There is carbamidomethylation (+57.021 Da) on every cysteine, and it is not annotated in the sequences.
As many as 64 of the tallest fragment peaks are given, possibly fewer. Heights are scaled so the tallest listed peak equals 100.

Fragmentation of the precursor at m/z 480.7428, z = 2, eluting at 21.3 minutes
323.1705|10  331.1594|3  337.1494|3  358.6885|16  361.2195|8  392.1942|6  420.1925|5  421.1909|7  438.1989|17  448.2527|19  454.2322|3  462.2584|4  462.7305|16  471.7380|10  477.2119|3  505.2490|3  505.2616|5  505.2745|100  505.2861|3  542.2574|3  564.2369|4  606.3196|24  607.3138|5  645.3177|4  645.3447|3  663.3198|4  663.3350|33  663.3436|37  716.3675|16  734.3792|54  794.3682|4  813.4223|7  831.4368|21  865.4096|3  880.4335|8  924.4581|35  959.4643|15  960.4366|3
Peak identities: 361.22 is y3 +VSR, 448.25 is y4 +S, 505.27 is y5 +G, 606.32 is y6 +T, 663.34 is y7 +G, 734.38 is y8 +A, 831.44 is y9 +P, 323.17 is y7-H2O 2+, 716.37 is y8-H2O, 358.69 is y8-H2O 2+, 813.42 is y9-H2O, 337.15 is b4-H2O, 438.20 is b5-H2O, 471.74 is parent-H2O 2+, 331.16 is int GSVS
Call: EPAGTGSVSR (confident)
Molecular formula: C38H65N13O16
Error: +4.0 ppm
Share of listed intensity explained: 66%
Bonds covered: 7 of 9
Neutral mass: 959.471 Da
Residues whose order the peaks leave open: V8-R10

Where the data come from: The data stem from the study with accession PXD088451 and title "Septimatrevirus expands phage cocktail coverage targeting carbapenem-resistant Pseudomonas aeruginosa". Proteins were digested with trypsin. Instrument = timsTOF HT.